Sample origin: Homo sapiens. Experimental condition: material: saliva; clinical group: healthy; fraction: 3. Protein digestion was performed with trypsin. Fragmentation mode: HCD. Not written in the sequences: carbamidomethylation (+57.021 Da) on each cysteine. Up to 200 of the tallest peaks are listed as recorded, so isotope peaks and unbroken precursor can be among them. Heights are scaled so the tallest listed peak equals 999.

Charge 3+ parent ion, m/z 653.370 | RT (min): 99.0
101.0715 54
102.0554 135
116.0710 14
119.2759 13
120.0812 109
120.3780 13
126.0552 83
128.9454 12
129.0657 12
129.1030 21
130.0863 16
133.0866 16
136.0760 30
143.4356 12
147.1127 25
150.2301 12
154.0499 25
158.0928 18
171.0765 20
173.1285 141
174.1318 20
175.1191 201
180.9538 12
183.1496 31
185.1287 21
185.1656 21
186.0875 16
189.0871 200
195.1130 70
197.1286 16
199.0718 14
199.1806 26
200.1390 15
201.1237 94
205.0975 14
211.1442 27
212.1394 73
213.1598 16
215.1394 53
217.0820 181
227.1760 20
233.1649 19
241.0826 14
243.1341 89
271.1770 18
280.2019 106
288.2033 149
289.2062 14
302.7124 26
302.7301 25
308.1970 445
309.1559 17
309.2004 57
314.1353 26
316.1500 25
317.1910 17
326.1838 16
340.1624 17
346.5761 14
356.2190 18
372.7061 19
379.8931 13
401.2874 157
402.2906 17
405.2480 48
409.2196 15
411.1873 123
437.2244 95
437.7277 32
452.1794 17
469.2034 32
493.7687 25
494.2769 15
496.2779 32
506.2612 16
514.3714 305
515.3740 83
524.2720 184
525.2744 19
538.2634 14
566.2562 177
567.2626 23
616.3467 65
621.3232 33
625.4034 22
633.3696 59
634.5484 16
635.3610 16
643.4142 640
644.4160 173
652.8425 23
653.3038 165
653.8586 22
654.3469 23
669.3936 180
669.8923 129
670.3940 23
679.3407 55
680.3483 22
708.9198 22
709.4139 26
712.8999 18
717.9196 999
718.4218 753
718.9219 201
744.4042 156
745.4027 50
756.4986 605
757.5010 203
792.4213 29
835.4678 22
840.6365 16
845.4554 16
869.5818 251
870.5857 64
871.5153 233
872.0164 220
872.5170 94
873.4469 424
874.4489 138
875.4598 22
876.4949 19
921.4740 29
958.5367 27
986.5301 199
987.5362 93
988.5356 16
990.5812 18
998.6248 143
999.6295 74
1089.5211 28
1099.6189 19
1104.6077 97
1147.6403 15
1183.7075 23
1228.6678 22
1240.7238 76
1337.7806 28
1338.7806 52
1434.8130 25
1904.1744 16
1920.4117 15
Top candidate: SEPPLPPGGQELLELLLR
Conf.: confident
Modifications: none; Calculated monoisotopic mass: 1957.0884 Da; Share of listed intensity explained: 71%; From protein: G-protein-signaling modulator 3 (GPSM3, Q9Y4H4); Residues: 124-141
Fragment assignments: 101.0715 immonium Q | 102.0554 immonium E | 158.0928 y1-NH3 | 175.1191 y1 | 183.1496 internal PL-CO | 186.0875 internal GQ | 189.0871 a2 | 195.1130 internal PP | 199.0718 b2-H2O | 199.1806 internal LL-CO | 211.1442 internal PL | 215.1394 internal EL-CO | 217.0820 b2 | 227.1760 internal LL | 243.1341 internal EL | 271.1770 y2-NH3 | 288.2033 y2 | 289.2062 y2 iso1 | 308.1970 internal PPL | 309.1559 internal PPGG | 309.2004 internal PPL iso1 | 314.1353 b3 | 340.1624 internal PGGQ | 356.2190 internal ELL | 401.2874 y3 | 402.2906 y3 iso1 | 405.2480 internal PPLP | 411.1873 b4 | 469.2034 internal PGGQE | 496.2779 a5 | 506.2612 b5-H2O | 514.3714 y4 | 515.3740 y4 iso1 | 524.2720 b5 | 525.2744 b5 iso1 | 566.2562 internal PPGGQE | 567.2626 internal PPGGQE iso1 | 621.3232 b6 | 625.4034 y5-H2O | 643.4142 y5 | 644.4160 y5 iso1 | 669.3936 y12 2+ | 669.8923 y12 2+ iso1 | 670.3940 y12 2+ iso2 | 708.9198 y13-H2O 2+ | 717.9196 y13 2+ | 718.4218 y13 2+ iso1 | 718.9219 y13 2+ iso2 | 756.4986 y6 | 757.5010 y6 iso1 | 869.5818 y7 | 870.5857 y7 iso1 | 871.5153 y16 2+ | 872.0164 y16 2+ iso1 | 872.5170 y16 2+ iso2 | 998.6248 y8 | 999.6295 y8 iso1 | 1089.5211 b11 | 1183.7075 y10 | 1240.7238 y11 | 1337.7806 y12